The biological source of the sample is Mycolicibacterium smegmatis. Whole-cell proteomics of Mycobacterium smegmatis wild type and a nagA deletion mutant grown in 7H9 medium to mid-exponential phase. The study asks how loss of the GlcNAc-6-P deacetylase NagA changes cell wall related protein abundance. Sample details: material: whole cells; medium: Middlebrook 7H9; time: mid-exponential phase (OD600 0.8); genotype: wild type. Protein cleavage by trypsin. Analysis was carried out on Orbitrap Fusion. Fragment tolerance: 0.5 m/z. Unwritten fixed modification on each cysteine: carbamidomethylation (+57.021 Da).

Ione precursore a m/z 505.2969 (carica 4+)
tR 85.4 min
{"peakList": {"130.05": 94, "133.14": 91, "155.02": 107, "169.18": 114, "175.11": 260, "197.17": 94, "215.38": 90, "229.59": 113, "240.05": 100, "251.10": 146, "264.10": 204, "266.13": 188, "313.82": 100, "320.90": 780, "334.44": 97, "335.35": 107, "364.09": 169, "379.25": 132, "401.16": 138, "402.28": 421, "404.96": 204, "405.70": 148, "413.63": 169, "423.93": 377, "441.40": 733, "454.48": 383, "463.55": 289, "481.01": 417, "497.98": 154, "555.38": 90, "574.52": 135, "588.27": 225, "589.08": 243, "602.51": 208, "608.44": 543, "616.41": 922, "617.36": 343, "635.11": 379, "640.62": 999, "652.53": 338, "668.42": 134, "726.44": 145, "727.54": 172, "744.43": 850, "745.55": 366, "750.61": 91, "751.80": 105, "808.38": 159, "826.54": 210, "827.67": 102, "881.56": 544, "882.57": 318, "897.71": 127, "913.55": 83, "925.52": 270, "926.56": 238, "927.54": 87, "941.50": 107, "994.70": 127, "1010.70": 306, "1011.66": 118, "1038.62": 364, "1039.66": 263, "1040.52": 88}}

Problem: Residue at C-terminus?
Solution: R, that is, arginine.

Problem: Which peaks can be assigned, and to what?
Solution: 175.11 [y1 +R], 402.28 [y4 +GGL], 616.41 [y6 +LT], 744.43 [y7 +Q], 881.56 [y8 +H], 441.40 [y8^2], 994.70 [y9 +I], 497.98 [y9^2], 640.62 [y18^3], 197.17 [b2 +VP], 925.52 [b9], 463.55 [b9^2], 726.44 [y7-H2O], 454.48 [b9-H2O^2], 913.55 [b18-H2O^2], 169.18 [a2], 617.36 [y6 M+1], 745.55 [y7 M+1], 882.57 [y8 M+1]

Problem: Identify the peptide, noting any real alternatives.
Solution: VPFRGPLGTVIHQLTGGLR
Confidence: very high

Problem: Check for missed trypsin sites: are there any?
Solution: The sequence shows 1: after R4.

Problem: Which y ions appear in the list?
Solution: y1, y4, y6, y7, y8, y9 and y18.

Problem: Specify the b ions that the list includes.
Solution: b2 and b9.

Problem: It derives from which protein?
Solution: Inosine-5'-monophosphate dehydrogenase (guaB, I7G4D6), residues 499 to 517.